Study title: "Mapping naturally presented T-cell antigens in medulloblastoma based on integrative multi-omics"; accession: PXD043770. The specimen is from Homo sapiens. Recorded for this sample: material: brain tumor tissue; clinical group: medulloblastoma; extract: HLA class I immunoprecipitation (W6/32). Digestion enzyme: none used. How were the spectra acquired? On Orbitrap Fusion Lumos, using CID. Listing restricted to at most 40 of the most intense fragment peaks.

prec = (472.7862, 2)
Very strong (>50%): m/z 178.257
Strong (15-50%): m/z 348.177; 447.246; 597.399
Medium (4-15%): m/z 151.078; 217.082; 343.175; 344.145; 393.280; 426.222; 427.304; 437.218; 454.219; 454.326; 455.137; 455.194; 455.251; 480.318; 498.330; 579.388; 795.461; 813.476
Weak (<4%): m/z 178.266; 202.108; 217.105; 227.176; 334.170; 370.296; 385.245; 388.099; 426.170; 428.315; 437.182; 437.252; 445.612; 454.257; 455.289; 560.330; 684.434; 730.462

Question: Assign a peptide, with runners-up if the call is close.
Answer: LLASIVSEL
Probability correct: 99%

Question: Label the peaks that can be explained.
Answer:
mz,ion
597.399,b6
348.177,y3
447.246,y4
498.330,b5
813.476,b8
579.388,b6-H2O
795.461,b8-H2O
480.318,b5-H2O
684.434,b7
560.330,y5
385.245,b4
227.176,b2